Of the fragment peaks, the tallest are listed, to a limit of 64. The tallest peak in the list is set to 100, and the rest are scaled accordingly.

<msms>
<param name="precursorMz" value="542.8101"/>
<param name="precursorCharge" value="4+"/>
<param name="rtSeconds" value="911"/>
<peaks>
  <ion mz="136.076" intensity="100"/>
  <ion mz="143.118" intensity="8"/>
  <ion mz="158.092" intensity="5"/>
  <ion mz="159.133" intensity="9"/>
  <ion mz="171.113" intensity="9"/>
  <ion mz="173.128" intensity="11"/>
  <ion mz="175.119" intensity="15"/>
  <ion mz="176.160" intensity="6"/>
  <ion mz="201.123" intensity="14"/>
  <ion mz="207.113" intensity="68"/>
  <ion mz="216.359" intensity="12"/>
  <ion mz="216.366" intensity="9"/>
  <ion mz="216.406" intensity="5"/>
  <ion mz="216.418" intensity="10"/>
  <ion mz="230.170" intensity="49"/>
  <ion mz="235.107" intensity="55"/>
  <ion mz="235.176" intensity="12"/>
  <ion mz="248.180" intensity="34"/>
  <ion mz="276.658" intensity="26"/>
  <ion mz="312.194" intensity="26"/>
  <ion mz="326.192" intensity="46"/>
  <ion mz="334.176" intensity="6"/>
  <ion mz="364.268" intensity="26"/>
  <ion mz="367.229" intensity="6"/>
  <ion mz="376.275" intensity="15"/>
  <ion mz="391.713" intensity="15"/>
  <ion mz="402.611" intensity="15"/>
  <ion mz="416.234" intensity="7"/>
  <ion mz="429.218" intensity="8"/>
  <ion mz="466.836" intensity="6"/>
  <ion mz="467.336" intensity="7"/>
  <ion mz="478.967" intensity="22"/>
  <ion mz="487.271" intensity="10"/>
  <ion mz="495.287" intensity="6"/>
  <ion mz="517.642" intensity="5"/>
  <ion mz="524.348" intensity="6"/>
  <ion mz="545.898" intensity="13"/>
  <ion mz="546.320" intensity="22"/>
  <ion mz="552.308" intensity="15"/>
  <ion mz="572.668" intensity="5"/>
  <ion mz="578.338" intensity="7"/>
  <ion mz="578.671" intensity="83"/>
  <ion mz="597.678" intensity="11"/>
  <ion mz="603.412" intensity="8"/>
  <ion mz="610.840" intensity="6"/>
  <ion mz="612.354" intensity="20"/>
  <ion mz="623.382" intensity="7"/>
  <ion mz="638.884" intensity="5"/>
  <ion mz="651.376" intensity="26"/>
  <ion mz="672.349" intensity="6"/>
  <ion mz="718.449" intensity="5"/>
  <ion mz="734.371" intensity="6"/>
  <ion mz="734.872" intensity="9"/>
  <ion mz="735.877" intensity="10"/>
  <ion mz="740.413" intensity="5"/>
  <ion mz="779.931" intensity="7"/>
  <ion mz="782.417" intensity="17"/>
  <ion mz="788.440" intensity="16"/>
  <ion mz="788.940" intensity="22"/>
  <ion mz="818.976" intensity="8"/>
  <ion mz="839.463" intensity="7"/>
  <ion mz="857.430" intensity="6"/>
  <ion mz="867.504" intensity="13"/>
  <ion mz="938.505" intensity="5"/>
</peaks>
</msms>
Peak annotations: 376.275 = y1 +K(tmt) | 545.898 = y3(2+) +K(tmt)K(tmt) | 364.268 = y3(3+) | 603.412 = y4(2+) +D | 402.611 = y4(3+) | 478.967 = y6(3+) +ND | 818.976 = y8(2+) +SD | 546.320 = y8(3+) | 867.504 = y9(2+) +P | 578.671 = y9(3+) | 612.354 = y10(3+) +T | 235.107 = b2 +YA | 334.176 = b3 +V | 207.113 = a2 | 143.118 = internal AV-CO | 171.113 = internal AV | 173.128 = internal VT-CO | 201.123 = internal VT | 136.076 = immonium Y | 230.170 = tag ion
Likeliest peptide: YAVTPSDNDDK(tmt)K(tmt)K(tmt)
Conf.: 0.99
Theoretical neutral mass: 2167.2093 Da
Explained intensity: 53%
Bonds covered: 8 of 12
Precursor neutral mass: 2167.211 Da

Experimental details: The sample analysed here came from Haliotis discus hannai. The sample: run type: fraction series; material: cerebral ganglion; time of day: 00:00 (group D) and 12:00 (group L) mixed in TMT set. Protein digestion was performed with trypsin. Instrument = LTQ FT; fragmentation = HCD.